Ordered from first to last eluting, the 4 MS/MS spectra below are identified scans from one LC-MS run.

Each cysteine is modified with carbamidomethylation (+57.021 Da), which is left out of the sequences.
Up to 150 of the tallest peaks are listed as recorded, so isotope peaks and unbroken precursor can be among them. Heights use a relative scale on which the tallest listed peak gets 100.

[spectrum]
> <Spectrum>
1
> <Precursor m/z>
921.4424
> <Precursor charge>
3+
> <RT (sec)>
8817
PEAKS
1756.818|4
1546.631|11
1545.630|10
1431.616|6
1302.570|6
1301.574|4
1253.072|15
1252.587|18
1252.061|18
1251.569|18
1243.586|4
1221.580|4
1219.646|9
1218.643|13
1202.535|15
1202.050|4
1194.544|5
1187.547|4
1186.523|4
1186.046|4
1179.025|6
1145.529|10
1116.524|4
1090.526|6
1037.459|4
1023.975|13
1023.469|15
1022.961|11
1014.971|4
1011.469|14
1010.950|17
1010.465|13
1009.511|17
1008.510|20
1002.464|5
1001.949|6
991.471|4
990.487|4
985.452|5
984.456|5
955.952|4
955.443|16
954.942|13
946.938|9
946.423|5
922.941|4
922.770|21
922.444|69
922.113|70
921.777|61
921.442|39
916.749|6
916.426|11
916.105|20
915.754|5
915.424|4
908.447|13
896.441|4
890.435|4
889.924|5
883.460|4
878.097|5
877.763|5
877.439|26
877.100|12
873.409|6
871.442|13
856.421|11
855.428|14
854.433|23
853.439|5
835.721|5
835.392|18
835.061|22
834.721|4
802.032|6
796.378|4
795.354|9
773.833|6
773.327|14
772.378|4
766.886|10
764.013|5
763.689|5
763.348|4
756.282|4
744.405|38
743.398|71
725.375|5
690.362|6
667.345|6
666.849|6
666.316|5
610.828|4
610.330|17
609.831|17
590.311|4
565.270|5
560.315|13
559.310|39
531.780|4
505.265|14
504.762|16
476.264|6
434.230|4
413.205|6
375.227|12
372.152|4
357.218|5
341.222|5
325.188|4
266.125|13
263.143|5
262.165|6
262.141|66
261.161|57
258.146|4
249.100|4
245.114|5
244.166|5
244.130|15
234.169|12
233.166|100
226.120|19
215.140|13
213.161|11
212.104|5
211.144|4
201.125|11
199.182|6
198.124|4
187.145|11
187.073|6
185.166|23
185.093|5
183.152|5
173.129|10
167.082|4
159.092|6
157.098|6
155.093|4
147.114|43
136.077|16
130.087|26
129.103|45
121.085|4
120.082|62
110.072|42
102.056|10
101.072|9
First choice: FIVDGWHEMDAENPLHQPSPSLN[Deamidated]K - very high
Fragment matches: {"233.166": "a2", "743.398": "y7", "922.113": "precursor+++ 13C2", "922.444": "precursor+++ 13C3", "262.141": "y2", "120.082": "Imm-F", "921.777": "precursor+++ 13C", "261.161": "b2", "129.103": "y1-H2O", "147.114": "y1", "110.072": "Imm-H", "559.310": "y5", "921.442": "precursor+++", "744.405": "y7 13C", "130.087": "y1-NH3", "854.433": "y8-NH3", "185.166": "internal IV-CO", "1008.510": "y9", "226.120": "internal QP", "1252.061": "y22++ 13C", "1251.569": "y22++", "609.831": "y11++", "1009.511": "y9 13C", "610.330": "y11++ 13C", "504.762": "y9++", "244.130": "y2-H2O", "1023.469": "y18++ 13C", "505.265": "y9++ 13C", "1010.465": "b17++", "560.315": "y5 13C", "1218.643": "y11", "266.125": "internal HQ", "1023.975": "y18++ 13C2", "871.442": "y8", "375.227": "y3", "234.169": "a2 13C", "1022.961": "y18++", "201.125": "internal SL", "213.161": "internal IV", "173.129": "internal SL-CO", "102.056": "Imm-E", "766.886": "y14++", "1219.646": "y11 13C", "101.072": "Imm-Q", "476.264": "internal PLHQ", "262.165": "b2 13C", "157.098": "internal PS-CO", "1001.949": "b17-NH3++", "159.092": "Imm-W", "667.345": "y12++ 13C", "666.849": "y12++", "187.073": "internal DA", "413.205": "internal PSLN[Deamidated]", "1302.570": "b11 13C", "889.924": "y16++", "853.439": "y8-H2O", "185.093": "internal PS", "725.375": "y7-H2O", "212.104": "internal NP", "245.114": "y2-NH3", "985.452": "b8 13C", "1194.544": "b21++", "263.143": "y2 13C", "946.423": "b16++", "183.152": "internal PL-CO", "915.754": "precursor-H2O+++ 13C", "984.456": "b8", "1202.050": "y21++", "167.082": "internal PS-H2O", "211.144": "internal PL", "121.085": "Imm-F 13C", "1301.574": "b11", "991.471": "y9-NH3", "198.124": "internal QP-CO", "834.721": "y22+++", "990.487": "y9-H2O", "325.188": "internal NPL", "1186.046": "b21-NH3++", "610.828": "y11++ 13C2", "915.424": "precursor-H2O+++"}

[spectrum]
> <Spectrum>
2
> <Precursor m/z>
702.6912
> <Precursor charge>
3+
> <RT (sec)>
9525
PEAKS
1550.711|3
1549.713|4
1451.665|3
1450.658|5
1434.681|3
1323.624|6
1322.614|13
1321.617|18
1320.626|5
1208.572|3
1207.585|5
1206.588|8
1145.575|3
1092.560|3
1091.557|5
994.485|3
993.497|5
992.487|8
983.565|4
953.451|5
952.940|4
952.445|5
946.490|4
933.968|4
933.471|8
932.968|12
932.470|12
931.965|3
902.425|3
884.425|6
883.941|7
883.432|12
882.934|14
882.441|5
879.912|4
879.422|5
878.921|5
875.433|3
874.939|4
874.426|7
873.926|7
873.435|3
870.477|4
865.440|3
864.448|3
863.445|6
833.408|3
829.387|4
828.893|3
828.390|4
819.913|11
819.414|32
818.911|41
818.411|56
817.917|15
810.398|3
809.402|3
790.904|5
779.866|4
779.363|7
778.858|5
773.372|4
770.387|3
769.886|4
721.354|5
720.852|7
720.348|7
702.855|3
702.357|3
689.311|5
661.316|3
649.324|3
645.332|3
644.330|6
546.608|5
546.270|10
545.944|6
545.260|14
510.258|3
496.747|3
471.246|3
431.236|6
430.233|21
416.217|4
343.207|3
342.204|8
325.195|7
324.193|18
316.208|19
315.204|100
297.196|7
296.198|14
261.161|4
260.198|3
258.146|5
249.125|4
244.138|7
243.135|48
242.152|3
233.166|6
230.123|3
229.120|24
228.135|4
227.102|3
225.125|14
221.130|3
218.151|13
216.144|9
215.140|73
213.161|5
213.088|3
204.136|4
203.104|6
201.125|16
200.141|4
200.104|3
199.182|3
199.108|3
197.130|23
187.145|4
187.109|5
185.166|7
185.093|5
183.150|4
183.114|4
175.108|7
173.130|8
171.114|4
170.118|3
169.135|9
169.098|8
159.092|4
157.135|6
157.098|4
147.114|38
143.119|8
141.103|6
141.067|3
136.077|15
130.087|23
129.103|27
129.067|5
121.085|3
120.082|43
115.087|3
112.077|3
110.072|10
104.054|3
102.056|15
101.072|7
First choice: ELVEPVSRFFEEVN[Deamidated]DPAK - very high
Fragment matches: {"315.204": "y3", "215.140": "a2", "818.411": "y14++", "243.135": "b2", "120.082": "Imm-F", "818.911": "y14++ 13C", "147.114": "y1", "819.414": "y14++ 13C2", "129.103": "y1-H2O", "229.120": "internal VE", "130.087": "y1-NH3", "197.130": "internal PV", "430.233": "y4", "316.208": "y3 13C", "324.193": "b3-H2O", "201.125": "y2-NH3", "102.056": "a1", "545.260": "y5", "882.934": "y15++", "225.125": "b2-H2O", "218.151": "y2", "932.470": "y16++", "883.432": "y15++ 13C", "932.968": "y16++ 13C", "819.913": "y14++ 13C3", "169.135": "internal PV-CO", "216.144": "a2 13C", "169.098": "internal PA", "342.204": "b3", "933.471": "y16++ 13C2", "244.138": "b2 13C", "883.941": "y15++ 13C2", "185.166": "internal LV-CO", "325.195": "b3-H2O 13C", "720.348": "y12++", "873.926": "y15-H2O++", "297.196": "y3-H2O", "720.852": "y12++ 13C", "874.426": "y15-H2O++ 13C", "431.236": "y4 13C", "141.103": "internal PA-CO", "644.330": "y6", "187.109": "internal VS", "185.093": "internal DP-CO", "721.354": "y12++ 13C2", "213.161": "internal LV", "200.141": "y2-H2O", "773.372": "y7", "933.968": "y16++ 13C3", "769.886": "y13++", "227.102": "internal EP", "121.085": "Imm-F 13C", "213.088": "internal DP", "645.332": "y6 13C", "199.108": "internal EP-CO", "230.123": "internal VE 13C", "770.387": "y13++ 13C", "471.246": "b4", "343.207": "b3 13C", "809.402": "y14-H2O++"}

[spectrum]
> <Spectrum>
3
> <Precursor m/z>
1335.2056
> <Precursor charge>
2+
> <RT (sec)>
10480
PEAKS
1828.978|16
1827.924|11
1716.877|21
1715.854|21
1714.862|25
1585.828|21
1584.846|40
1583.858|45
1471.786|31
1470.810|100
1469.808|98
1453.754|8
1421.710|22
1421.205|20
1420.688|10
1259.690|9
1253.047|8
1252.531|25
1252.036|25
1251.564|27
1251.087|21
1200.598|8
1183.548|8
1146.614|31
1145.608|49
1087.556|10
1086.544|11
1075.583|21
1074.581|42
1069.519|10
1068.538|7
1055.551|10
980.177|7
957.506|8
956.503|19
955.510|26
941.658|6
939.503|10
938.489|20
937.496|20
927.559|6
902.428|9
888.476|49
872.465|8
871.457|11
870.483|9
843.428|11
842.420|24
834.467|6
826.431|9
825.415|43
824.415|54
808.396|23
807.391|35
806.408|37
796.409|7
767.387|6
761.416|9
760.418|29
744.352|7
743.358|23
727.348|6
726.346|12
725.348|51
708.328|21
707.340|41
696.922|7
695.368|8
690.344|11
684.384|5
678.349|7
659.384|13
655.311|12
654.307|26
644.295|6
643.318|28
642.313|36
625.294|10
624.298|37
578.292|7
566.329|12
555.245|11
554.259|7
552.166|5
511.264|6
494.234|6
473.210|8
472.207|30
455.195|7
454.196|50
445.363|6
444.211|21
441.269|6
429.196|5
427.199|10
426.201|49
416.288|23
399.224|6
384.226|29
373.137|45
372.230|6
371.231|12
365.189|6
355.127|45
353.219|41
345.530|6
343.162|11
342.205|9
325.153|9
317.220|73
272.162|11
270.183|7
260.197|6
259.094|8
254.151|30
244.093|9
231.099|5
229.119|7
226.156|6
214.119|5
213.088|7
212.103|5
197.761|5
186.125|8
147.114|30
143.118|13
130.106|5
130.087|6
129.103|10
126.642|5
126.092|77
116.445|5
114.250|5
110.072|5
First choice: EENVK[Acetyl]TVLMNPNIASVQTNEVGLK - very high
Fragment matches: {"1470.810": "y14 13C", "1469.808": "y14", "126.092": "Imm-K(ac)-NH3", "317.220": "y3", "824.415": "b7-H2O", "725.348": "b6-H2O", "454.196": "b4-H2O", "1145.608": "y11", "888.476": "y8", "355.127": "b3-H2O", "373.137": "b3", "1583.858": "y15", "825.415": "b7-H2O 13C", "1074.581": "y10", "353.219": "internal VK[Acetyl]T-H2O", "624.298": "b5-H2O", "642.313": "b5", "1146.614": "y11 13C", "472.207": "b4", "147.114": "y1", "254.151": "internal K[Acetyl]T-H2O", "384.226": "internal NVK[Acetyl]", "760.418": "y7", "643.318": "b5 13C", "955.510": "b8", "1714.862": "y16", "842.420": "b7", "416.288": "y4", "743.358": "b6", "444.211": "a4", "1715.854": "y16 13C", "1075.583": "y10 13C", "937.496": "b8-H2O", "659.384": "y6", "143.118": "Imm-K(ac)", "371.231": "internal VK[Acetyl]T", "726.346": "b6-H2O 13C", "843.428": "b7 13C", "871.457": "y8-NH3", "272.162": "internal K[Acetyl]T", "1086.544": "b9", "343.162": "internal ENV", "129.103": "y1-H2O", "1069.519": "b9-NH3", "1087.556": "b9 13C", "244.093": "internal EN", "761.416": "y7 13C", "870.483": "y8-H2O", "325.153": "internal ENV-H2O", "872.465": "y8-NH3 13C", "1183.548": "b10-NH3", "259.094": "b2", "473.210": "b4 13C", "1200.598": "b10", "186.125": "internal NV-CO", "455.195": "b4-H2O 13C", "229.119": "internal EV", "1068.538": "b9-H2O", "678.349": "y13-NH3++", "270.183": "internal VK[Acetyl]", "727.348": "b6-H2O 13C2", "260.197": "y2", "399.224": "internal EVGL", "130.087": "y1-NH3", "212.103": "internal NP", "214.119": "internal NV", "231.099": "a2"}

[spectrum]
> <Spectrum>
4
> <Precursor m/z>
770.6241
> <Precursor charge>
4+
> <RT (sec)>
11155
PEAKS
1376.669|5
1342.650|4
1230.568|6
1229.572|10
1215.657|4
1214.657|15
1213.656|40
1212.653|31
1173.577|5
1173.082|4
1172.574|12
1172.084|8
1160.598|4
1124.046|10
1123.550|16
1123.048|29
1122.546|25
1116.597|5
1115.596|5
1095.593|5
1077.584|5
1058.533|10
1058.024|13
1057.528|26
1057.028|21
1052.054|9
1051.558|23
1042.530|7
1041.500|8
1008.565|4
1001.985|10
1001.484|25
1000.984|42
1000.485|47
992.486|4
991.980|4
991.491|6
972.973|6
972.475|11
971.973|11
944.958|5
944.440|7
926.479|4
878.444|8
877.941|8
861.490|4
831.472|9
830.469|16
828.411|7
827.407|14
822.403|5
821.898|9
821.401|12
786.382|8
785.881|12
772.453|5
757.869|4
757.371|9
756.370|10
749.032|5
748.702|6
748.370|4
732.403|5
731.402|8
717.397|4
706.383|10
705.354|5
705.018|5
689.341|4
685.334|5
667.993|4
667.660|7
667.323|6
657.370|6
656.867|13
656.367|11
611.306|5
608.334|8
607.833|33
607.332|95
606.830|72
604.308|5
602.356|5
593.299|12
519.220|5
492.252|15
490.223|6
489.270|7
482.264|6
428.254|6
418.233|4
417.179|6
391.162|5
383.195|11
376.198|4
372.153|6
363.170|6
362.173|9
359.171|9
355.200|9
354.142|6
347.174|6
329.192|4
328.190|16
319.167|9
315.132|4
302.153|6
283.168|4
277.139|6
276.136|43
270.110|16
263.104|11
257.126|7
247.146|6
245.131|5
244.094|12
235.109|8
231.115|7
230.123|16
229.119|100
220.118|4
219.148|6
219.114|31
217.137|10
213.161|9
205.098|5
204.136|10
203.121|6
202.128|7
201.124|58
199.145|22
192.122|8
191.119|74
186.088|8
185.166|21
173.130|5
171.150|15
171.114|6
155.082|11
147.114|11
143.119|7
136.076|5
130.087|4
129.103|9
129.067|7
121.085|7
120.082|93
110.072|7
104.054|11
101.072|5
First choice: AFGAGADFVMLGGMLAGHSESGGELIERDGK - very high
Fragment matches: {"120.082": "Imm-F", "191.119": "a2", "1000.485": "y20++", "276.136": "b3", "1000.984": "y20++ 13C", "219.114": "b2", "1123.048": "y22++ 13C", "1057.528": "y21++ 13C", "1122.546": "y22++", "1001.484": "y20++ 13C2", "1057.028": "y21++", "1123.550": "y22++ 13C2", "1058.024": "y21++ 13C2", "785.881": "y15++", "821.401": "y16++", "244.094": "internal GAD", "104.054": "Imm-M", "971.973": "y19++", "147.114": "y1", "972.475": "y19++ 13C", "1001.985": "y20++ 13C3", "1058.533": "y21++ 13C3", "204.136": "y2", "1124.046": "y22++ 13C3", "821.898": "y16++ 13C", "362.173": "internal DFV", "129.103": "y1-H2O", "1172.084": "y23++", "186.088": "internal GAG", "192.122": "a2 13C", "786.382": "y15++ 13C", "878.444": "y17++ 13C", "877.941": "y17++", "257.126": "internal GAGA", "121.085": "Imm-F 13C", "110.072": "Imm-H", "667.660": "y20+++ 13C", "972.973": "y19++ 13C2", "277.139": "b3 13C", "302.153": "internal MLG", "354.142": "internal HSE", "347.174": "b4", "667.323": "y20+++", "705.354": "y21+++ 13C", "705.018": "y21+++", "604.308": "y5", "391.162": "internal GADF", "1376.669": "y13", "822.403": "y16++ 13C2", "130.087": "y1-NH3", "717.397": "y6", "667.993": "y20+++ 13C2", "220.118": "b2 13C", "992.486": "y20-NH3++ 13C", "991.980": "y20-NH3++", "748.370": "y14-H2O++", "1160.598": "y11", "315.132": "internal AGAD"}

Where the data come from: Taxonomy: Homo sapiens. Conditions of this sample: method: Q Exactive, LC-MS/MS. Digested with trypsin. Fragmentation = HCD.